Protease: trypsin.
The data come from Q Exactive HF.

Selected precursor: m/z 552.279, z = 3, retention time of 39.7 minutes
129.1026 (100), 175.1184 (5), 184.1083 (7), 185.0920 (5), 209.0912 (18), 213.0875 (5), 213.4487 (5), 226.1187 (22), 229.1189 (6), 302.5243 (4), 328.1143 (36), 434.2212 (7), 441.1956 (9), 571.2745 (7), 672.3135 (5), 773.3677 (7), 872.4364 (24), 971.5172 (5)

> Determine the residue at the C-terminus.
Arginine (R).

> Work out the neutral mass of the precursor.
1653.815 Da, found by subtracting 1.00728 from the m/z and multiplying the difference by 3.

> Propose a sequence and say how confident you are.
DKPDDLVVTTHVC(+57.02)R
Probability correct: 0.98

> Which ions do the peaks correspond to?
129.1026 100 none
175.1184 5 y1
184.1083 7 none
185.0920 5 none
209.0912 18 none
213.0875 5 none
213.4487 5 none
226.1187 22 b2-H2O
229.1189 6 none
302.5243 4 none
328.1143 36 int(PDD)
434.2212 7 y3
441.1956 9 int(PDDL)
571.2745 7 y4
672.3135 5 none
773.3677 7 y6
872.4364 24 y7
971.5172 5 none

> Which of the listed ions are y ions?
y1, y3, y4, y6 and y7.

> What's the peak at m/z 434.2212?
m/z 434.2212 is labelled y3, which refers to the last 3 residues (VCR), charge 1+.